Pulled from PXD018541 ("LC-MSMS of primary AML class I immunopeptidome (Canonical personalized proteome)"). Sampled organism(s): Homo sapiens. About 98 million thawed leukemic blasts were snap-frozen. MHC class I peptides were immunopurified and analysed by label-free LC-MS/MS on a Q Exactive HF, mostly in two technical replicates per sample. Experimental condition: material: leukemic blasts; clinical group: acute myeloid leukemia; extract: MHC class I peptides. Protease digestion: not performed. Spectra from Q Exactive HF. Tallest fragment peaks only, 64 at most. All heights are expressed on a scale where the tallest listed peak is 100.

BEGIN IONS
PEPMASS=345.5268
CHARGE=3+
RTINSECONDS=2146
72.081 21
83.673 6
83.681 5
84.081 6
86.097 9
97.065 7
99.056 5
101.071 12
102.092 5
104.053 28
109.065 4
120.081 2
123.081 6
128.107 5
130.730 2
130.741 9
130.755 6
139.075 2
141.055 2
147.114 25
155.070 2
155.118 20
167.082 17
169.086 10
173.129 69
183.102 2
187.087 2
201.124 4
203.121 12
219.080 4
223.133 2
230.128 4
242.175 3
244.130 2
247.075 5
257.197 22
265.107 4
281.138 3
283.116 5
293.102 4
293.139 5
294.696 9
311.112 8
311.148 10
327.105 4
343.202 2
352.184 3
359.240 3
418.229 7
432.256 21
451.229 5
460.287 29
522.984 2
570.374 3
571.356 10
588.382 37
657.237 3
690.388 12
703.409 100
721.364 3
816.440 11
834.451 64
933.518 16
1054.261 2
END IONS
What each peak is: {"y3 +RAL": 359.240, "y4 +T": 460.287, "y5 +K": 588.382, "y5 2+": 294.696, "y6 +D": 703.409, "y7 +M": 834.451, "y8 +V": 933.518, "b2 +TV": 201.124, "y5-H2O": 570.374, "y5-NH3": 571.356, "y6-H2O 2+": 343.202, "y7-H2O": 816.440, "a2": 173.129, "int. MD-CO": 219.080, "int. DK": 244.130, "int. MD": 247.075, "immonium V": 72.081, "immonium K-NH3": 84.081, "immonium L/I": 86.097, "immonium M": 104.053}
Proposed sequence: TVMDKTRAL - 99%
Theoretical neutral mass: 1033.5590 Da | Precursor error: -0.4 ppm | Matched intensity: 59% | Bonds covered: 6 of 8 | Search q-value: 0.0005 | Precursor neutral mass: 1033.559 Da